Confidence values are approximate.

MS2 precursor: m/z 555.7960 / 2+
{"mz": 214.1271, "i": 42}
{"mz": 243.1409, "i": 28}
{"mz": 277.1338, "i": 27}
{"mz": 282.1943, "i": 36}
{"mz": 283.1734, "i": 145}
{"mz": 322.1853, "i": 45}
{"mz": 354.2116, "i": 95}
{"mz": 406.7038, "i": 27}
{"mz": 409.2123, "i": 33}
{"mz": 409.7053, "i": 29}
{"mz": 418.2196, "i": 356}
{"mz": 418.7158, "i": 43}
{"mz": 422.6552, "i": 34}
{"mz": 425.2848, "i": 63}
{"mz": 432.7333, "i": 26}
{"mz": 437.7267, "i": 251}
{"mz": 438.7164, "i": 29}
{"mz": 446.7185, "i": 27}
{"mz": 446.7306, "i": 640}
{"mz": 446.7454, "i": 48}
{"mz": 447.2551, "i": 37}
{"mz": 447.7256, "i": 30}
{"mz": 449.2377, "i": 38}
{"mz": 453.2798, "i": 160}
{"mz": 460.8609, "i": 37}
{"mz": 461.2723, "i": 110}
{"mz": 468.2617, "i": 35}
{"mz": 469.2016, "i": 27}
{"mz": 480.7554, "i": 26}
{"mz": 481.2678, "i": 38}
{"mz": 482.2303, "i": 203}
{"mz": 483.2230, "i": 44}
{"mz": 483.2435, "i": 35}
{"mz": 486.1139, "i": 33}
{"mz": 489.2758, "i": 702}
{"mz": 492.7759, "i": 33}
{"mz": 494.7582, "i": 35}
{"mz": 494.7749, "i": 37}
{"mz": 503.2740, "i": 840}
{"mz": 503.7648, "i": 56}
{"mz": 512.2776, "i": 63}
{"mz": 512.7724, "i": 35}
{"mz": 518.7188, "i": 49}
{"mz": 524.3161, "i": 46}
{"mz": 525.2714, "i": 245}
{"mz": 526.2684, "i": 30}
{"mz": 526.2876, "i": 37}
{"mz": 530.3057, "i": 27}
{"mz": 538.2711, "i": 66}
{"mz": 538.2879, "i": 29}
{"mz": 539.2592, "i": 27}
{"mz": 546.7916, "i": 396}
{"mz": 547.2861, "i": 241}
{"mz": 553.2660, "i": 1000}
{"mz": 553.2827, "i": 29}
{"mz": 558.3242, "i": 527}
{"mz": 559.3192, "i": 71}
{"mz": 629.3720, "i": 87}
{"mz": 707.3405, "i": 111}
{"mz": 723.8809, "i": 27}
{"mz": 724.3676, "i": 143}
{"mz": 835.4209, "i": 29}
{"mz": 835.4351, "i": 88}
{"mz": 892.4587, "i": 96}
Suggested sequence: GRMHAPGKGLS
Reliability: 99%
Modified residues: none
Elemental formula: C46H79N17O13S
Monoisotopic mass: 1109.5764 Da
Explained intensity: 69%
From protein: Small ribosomal subunit protein uS15 (Rps13, P62301)
Observed mass: 1109.577 Da
Residues whose order the peaks leave open: G1-R2, M3-H4
Fragment assignments: b2 214.1271, b5^2 277.1338, APGK internal 354.2116, b8-H2O^2 409.2123, b8-NH3^2 409.7053, b8^2 418.2196, b9-H2O^2 437.7267, b9^2 446.7306, y9^2 449.2377, PGKGL internal 453.2798, y5 461.2723, b4 482.2303, b10-NH3^2 494.7582, b10^2 503.2740, a5 525.2714, precursor-H2O^2 546.7916, precursor-NH3^2 547.2861, b5 553.2660, y6 558.3242, b7 707.3405, b8 835.4351, b9 892.4587

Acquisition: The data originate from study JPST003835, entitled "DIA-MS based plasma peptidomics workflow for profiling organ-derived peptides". Sampled organism(s): Mus musculus. Recorded for this sample: material: kidney; extract: endogenous peptide extract. Keep in mind that nobody digested this sample with a protease before measuring it. MS/MS acquired on timsTOF HT.